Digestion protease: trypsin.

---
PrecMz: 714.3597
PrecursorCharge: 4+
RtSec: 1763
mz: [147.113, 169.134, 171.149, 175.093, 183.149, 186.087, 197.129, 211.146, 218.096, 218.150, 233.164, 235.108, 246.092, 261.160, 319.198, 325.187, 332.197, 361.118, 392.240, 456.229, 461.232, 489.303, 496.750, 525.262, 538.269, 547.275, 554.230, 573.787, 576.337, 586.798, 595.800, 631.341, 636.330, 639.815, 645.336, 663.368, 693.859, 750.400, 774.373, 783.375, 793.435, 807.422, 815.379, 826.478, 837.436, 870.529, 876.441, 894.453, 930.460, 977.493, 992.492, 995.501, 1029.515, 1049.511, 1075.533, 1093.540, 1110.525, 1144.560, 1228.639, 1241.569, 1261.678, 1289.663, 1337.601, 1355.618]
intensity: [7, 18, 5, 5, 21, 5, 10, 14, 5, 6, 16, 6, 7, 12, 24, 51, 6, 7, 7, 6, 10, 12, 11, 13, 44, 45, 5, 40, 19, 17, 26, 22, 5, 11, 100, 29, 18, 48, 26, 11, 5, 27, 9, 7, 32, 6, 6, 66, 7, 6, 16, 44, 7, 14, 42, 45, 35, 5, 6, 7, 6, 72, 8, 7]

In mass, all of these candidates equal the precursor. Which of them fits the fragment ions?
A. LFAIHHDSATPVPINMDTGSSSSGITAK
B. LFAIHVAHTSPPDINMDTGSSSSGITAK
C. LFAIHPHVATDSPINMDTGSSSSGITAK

Answer: A
Matched b and y ions stand at 27 for A, 18 for B and 21 for C.

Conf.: 99%
Peak labels:
147.113	y1
218.150	y2
319.198	y3
489.303	y5
576.337	y6
663.368	y7
750.400	y8
837.436	y9
894.453	y10
995.501	y11
1110.525	y12
1241.569	y13
1355.618	y14
783.375	y16^2
261.160	b2
332.197	b3
461.232	b8^2
992.492	b9
496.750	b9^2
1093.540	b10
547.275	b10^2
595.800	b11^2
1289.663	b12
645.336	b12^2
693.859	b13^2
807.422	b15^2
930.460	b17^2
876.441	y10-18
977.493	y11-18
1337.601	y14-18
774.373	y16-18^2
1075.533	b10-18
538.269	b10-18^2
586.798	b11-18^2
636.330	b12-18^2
233.164	a2
169.134	int PV-28
183.149	int PI-28
197.129	int PV
211.146	int PI
218.096	int NM-28
246.092	int NM
325.187	int PIN
361.118	int NMD
456.229	int PINM